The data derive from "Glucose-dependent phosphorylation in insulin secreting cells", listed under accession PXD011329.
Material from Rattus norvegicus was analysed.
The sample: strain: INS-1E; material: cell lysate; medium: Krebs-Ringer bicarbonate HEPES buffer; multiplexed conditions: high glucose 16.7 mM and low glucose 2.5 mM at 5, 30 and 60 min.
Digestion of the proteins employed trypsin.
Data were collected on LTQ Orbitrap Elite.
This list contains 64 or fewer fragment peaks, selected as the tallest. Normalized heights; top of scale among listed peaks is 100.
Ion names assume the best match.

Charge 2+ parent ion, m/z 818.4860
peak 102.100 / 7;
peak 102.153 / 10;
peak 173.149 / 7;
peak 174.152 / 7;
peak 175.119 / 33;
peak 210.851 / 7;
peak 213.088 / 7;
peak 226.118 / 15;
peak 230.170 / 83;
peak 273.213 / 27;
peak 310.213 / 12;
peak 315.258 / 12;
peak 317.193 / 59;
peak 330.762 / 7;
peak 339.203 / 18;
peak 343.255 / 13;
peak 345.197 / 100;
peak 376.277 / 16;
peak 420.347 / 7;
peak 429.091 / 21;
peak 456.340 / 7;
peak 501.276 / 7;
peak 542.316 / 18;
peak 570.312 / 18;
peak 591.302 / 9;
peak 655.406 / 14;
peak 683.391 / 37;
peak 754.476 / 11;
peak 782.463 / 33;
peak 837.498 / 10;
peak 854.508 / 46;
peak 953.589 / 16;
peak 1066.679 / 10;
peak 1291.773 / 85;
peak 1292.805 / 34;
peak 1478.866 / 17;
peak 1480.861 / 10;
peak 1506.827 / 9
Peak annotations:
- 175.12: y1
- 317.19: y3
- 854.51: y8
- 953.59: y9
- 1291.77: y12
- 345.20: b1
- 570.31: b3
- 683.39: b4
- 782.46: b5
- 542.32: a3
- 226.12: int. PQ
- 310.21: int. LVP
- 339.20: int. PQL
- 230.17: cleaved tag
Top candidate: [TMT6plex]-DPQLVPVLIDAAR - 99%
Mods: a TMT 6/10/11-plex tag on the N-terminus
Chemical formula: C71[13C]4H127N18[15N]O21
Calculated mass: 1634.9558 Da
Share of listed intensity explained: 67%
Backbone bonds with an ion: 6 of 12
Measured neutral mass: 1634.957 Da
Order taken from the database: P2-Q3, P6-D10